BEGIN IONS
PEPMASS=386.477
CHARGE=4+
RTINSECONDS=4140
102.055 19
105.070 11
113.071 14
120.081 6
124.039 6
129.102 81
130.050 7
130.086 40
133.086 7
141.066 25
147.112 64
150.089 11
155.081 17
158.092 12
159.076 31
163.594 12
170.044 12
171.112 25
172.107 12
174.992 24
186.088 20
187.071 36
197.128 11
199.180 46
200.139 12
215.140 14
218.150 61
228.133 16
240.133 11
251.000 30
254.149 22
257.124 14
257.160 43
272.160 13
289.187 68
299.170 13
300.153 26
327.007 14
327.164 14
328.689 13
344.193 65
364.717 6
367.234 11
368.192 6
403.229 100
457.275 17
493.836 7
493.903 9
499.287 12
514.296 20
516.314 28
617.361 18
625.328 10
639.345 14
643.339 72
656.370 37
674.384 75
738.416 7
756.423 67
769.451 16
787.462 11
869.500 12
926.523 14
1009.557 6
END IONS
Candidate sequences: {"KQSLGELIGTLNAAK": "99%"}
Modified residues: none
Formula: C67H119N19O22
Calculated monoisotopic mass: 1541.8777 Da
Backbone bonds with an ion: 13 of 14
Source protein: Triosephosphate isomerase (TPI1, P60174)
Residues: 19-33
Measured neutral mass: 1541.879 Da
Labelled peaks: imm. E 102.06 | b2-H2O++ 120.08 | y1-H2O 129.10 | y1-NH3 130.09 | internal-GT-H2O 141.07 | y1 147.11 | internal-NA-CO 158.09 | internal-GT 159.08 | b3-H2O++ 163.59 | internal-LG 171.11 | internal-NA 186.09 | internal-GE 187.07 | internal-TL-H2O 197.13 | y2-H2O 200.14 | internal-TL 215.14 | y2 218.15 | internal-LN 228.13 | b2-NH3 240.13 | internal-NAA 257.12 | b2 257.16 | y3-NH3 272.16 | y3 289.19 | internal-LNA 299.17 | internal-LGE 300.15 | b3-NH3 327.16 | y7-H2O++ 328.69 | b3 344.19 | y4 403.23 | b4 457.28 | y5-NH3 499.29 | b5 514.30 | y5 516.31 | y6 617.36 | b6-H2O 625.33 | b6 643.34 | y7-H2O 656.37 | y7 674.38 | b7-H2O 738.42 | b7 756.42 | y8-H2O 769.45 | y8 787.46 | b8 869.50 | b9 926.52 | b10-H2O 1009.56

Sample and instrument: In terms of species, the sample is from Homo sapiens. Sample details: clinical group: acute myeloid leukemia; method: Q Exactive LC-MS/MS. Cleaved with trypsin. These are HCD spectra.